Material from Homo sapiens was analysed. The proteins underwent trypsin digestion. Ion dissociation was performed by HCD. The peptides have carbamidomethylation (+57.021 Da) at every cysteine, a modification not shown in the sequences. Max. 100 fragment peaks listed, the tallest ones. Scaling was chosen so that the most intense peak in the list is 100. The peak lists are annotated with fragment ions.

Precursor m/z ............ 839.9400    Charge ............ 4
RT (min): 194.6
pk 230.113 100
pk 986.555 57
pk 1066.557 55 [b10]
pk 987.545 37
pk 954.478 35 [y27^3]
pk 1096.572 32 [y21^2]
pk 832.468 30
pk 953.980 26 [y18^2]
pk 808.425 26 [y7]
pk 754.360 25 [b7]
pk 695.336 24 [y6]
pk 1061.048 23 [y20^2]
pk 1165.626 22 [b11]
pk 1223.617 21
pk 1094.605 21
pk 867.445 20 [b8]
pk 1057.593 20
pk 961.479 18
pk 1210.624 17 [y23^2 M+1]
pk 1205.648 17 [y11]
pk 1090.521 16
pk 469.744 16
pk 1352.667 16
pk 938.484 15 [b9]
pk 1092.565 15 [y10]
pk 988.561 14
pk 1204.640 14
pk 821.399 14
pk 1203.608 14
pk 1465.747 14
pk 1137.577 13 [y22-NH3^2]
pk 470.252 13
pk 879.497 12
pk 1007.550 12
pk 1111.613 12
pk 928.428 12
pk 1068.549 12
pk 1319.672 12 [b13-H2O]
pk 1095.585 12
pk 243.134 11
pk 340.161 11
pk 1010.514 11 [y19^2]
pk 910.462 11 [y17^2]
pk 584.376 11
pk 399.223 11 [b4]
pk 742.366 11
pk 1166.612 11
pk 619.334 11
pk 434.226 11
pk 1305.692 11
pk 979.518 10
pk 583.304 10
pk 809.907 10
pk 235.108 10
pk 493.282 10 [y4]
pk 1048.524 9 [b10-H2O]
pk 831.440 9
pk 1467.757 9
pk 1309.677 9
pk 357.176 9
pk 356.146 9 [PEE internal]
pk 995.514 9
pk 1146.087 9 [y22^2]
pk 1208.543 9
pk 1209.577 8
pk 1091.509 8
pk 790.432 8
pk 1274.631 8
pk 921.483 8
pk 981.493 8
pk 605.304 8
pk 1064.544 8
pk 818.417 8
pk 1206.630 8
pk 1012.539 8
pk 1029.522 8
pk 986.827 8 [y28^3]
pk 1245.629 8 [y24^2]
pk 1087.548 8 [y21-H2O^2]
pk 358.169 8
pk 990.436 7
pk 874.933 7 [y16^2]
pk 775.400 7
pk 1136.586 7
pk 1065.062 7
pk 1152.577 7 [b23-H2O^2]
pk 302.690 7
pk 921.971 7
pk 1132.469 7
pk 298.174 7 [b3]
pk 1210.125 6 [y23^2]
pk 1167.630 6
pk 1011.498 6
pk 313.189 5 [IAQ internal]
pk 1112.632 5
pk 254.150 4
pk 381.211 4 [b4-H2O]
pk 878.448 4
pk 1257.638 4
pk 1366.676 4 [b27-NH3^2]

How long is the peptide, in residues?
Peptide length = 32 residues.

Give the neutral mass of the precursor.
Computed: 3355.731 Da. Method: (m/z − 1.00728) × 4.

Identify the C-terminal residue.
That is lysine (K).

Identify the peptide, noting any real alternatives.
1. PVTTPEEIAQVATISANGDKEIGNIISDAM(ox)KK (confidence 99%)

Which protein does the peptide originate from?
60 kDa heat shock protein, mitochondrial (HSPD1, P10809), residues 161 to 192.

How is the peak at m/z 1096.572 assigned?
The peak at m/z 1096.572 is the ion y21^2, which here means the last 21 residues (ATISANGDKEIGNIISDAMKK), charge 2+.